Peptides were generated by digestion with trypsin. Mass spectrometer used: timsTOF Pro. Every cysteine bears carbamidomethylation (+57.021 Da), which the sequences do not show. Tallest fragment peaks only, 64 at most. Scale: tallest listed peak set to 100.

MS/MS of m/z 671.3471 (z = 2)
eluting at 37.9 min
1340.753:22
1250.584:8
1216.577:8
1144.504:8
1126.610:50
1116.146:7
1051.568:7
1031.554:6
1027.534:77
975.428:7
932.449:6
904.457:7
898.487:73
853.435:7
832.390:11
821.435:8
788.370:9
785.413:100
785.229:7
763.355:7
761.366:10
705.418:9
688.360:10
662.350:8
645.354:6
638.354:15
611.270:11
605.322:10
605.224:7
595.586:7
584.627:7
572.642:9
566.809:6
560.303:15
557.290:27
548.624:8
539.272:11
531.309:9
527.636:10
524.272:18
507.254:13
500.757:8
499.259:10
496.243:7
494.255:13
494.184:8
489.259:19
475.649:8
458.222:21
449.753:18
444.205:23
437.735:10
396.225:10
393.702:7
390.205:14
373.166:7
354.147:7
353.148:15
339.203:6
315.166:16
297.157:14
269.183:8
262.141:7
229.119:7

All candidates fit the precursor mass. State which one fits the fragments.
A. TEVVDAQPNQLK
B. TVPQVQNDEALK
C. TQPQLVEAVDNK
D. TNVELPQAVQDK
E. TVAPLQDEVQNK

Select D (TNVELPQAVQDK). For the b and y ions, the match counts are 0 for A, 0 for B, 0 for C, 14 for D and 0 for E.

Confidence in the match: 99%
Fragment ions:
  229.119 internal VE
  262.141 y2
  297.157 b3-H2O
  315.166 b3
  339.203 internal LPQ
  373.166 y3-NH3
  390.205 y3
  396.225 internal PQAV
  444.205 b4
  449.753 y8 2+
  489.259 y4
  539.272 b5-H2O
  557.290 b5
  560.303 y5
  662.350 p-H2O 2+
  688.360 y6
  785.413 y7
  853.435 b8
  898.487 y8
  1027.534 y9
  1126.610 y10